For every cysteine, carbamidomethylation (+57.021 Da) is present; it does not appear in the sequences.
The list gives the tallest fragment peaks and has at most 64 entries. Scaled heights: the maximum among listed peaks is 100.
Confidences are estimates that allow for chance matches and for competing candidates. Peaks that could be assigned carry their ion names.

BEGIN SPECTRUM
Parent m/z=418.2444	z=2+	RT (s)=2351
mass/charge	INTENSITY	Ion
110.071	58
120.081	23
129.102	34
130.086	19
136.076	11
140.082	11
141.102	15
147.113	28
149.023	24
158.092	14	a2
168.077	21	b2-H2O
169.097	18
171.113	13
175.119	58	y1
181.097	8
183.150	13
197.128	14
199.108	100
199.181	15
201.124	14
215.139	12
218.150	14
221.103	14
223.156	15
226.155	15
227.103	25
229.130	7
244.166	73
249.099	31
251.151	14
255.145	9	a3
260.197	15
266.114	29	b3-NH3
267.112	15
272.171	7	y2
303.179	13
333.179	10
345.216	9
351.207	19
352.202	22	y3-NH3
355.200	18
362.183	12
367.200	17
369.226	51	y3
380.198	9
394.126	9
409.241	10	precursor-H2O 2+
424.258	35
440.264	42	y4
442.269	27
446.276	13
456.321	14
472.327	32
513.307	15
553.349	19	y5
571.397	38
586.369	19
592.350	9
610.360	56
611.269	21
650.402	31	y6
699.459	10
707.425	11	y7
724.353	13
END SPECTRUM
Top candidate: QGPLAPPR
Reliability: 99%
Alternatives: none in contention
Mods: none
Chemical formula: C37H62N12O10
Calculated monoisotopic mass: 834.4712 Da
Mass error: +3.7 ppm
Matched intensity: 23%
Backbone bonds with an ion: 7 of 7
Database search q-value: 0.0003
Taxon: Mycobacterium tuberculosis
Order not fixed by the main ion series: none

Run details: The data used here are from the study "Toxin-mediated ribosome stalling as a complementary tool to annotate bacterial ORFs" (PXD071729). Origin (species): Mycobacterium tuberculosis H37Rv. Proteins were digested with trypsin. The mass spectrometer used for acquisition was Orbitrap Eclipse.